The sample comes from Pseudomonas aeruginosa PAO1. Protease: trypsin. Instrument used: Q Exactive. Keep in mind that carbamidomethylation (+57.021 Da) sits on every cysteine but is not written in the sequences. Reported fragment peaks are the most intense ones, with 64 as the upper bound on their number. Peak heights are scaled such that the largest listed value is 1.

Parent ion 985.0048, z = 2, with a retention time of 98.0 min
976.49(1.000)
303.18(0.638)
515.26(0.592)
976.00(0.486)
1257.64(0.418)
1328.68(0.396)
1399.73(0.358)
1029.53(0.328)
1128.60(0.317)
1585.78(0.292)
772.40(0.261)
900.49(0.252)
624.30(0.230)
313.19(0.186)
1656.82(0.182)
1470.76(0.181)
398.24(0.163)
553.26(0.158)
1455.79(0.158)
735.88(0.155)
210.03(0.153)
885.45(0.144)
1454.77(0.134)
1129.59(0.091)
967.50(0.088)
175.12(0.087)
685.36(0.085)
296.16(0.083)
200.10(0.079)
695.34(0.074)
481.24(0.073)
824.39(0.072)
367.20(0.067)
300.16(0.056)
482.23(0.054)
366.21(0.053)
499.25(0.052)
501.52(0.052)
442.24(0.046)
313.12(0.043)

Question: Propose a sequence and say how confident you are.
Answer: QALADAAAEVEKSGIPDGAR (99%)

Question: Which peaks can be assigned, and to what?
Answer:
mz,ion
976.49,prec-NH3++
303.18,y(3)+
515.26,y(5)+
976.00,prec-H2O++
1257.64,y(12)+
1328.68,y(13)+
1399.73,y(14)+
1029.53,y(10)+
1128.60,y(11)+
1585.78,y(16)+
772.40,y(8)+
900.49,y(9)+
624.30,b(7)-NH3+
313.19,b(3)+
1656.82,y(17)+
1470.76,y(15)+
553.26,b(6)-NH3+
735.88,y(15)++
885.45,y(18)++
175.12,y(1)+
685.36,y(7)+
296.16,b(3)-NH3+
200.10,b(2)+
695.34,b(8)-NH3+
481.24,b(5)-H2O+
824.39,b(9)-NH3+
367.20,b(4)-NH3+
300.16,internal-LAD
482.23,b(5)-NH3+
366.21,b(4)-H2O+
499.25,b(5)+

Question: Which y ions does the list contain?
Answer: y1, y3, y5, y7, y8, y9, y10, y11, y12, y13, y14, y15, y16, y17 and y18.

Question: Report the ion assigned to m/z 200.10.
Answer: m/z 200.10 = b(2)+; the first 2 residues (QA), charge 1+.

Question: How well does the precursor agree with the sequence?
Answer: Error +1.9 ppm vs. calculated m/z 985.0029.

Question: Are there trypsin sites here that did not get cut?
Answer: Missed cleavages: 1; C-terminal to K12.